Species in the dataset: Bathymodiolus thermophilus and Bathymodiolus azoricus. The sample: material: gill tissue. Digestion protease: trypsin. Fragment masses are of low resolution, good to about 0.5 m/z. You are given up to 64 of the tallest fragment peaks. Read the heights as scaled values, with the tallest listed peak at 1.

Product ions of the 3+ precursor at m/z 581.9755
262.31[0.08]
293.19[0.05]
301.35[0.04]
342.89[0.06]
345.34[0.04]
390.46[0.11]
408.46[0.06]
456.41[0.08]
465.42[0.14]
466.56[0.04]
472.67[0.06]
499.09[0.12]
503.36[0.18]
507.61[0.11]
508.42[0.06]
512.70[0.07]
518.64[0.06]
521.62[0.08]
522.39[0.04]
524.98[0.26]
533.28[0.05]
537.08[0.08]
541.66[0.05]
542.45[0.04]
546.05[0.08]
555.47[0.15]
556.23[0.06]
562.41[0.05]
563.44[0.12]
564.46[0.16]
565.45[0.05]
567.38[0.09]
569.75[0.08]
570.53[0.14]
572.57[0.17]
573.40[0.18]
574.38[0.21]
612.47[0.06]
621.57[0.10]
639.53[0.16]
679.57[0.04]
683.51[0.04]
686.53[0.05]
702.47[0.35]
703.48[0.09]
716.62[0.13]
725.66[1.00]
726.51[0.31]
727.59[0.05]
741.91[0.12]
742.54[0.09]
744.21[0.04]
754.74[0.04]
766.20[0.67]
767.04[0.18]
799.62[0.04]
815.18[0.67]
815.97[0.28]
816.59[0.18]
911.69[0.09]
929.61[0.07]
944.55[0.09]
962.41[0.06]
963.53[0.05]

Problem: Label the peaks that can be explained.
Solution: 702.47 is y6, 574.38 is y5, 503.36 is y4, 465.42 is b8²⁺, 741.91 is b13²⁺, 621.57 is b11²⁺, 944.55 is y8, 703.48 is y6 13C, 567.38 is b5-H2O, 537.08 is y9²⁺, 262.31 is y2, 929.61 is b8, 408.46 is y7²⁺, 293.19 is b5²⁺

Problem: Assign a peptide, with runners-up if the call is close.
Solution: EKVDISQEIQALQDK
Estimated probability: 0.99

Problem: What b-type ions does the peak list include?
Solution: b5, b8, b11 and b13.

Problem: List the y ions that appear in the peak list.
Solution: y2, y4, y5, y6, y7, y8 and y9.

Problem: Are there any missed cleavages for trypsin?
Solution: Yes; the enzyme missed 1, after K2.

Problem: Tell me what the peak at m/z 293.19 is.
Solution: That peak, m/z 293.19, is b5²⁺: the first 5 residues (EKVDI), charge 2+.